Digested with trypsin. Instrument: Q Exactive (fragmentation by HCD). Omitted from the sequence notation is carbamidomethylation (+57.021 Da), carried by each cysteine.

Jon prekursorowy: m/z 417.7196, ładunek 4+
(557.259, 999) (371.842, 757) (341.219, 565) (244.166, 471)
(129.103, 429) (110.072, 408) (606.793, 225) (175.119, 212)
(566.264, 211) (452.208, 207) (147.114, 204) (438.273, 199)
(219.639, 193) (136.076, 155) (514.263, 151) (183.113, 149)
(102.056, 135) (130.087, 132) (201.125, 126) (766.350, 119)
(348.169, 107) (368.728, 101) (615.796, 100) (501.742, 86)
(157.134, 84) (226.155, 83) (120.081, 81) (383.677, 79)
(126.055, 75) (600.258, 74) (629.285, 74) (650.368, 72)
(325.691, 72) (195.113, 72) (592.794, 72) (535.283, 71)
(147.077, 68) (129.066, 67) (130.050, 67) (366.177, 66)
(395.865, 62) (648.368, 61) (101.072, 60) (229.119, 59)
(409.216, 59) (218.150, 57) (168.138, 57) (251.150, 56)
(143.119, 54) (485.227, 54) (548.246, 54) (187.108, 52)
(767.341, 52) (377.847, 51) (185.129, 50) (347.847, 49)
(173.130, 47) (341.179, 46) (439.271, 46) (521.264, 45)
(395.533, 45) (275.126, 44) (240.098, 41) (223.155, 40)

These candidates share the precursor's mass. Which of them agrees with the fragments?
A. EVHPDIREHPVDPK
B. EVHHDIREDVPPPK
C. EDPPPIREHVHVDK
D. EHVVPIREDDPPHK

Result: B, EVHHDIREDVPPPK. How many b and y ions match? 4 for A, 10 for B, 1 for C and 2 for D.

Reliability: confident
Assignments:
557.259,b9-H2O²⁺
341.219,y3
244.166,y2
129.103,y1-H2O
110.072,imm H
606.793,b10-H2O²⁺
566.264,b9²⁺
147.114,y1
438.273,y4
219.639,y4²⁺
514.263,int DIRE
102.056,a1
130.087,y1-NH3
201.125,a2
348.169,b3-H2O
615.796,b10²⁺
226.155,y2-H2O
600.258,b5-H2O
195.113,int PP
366.177,b3
229.119,b2
485.227,b4-H2O
377.847,b9³⁺
275.126,int HH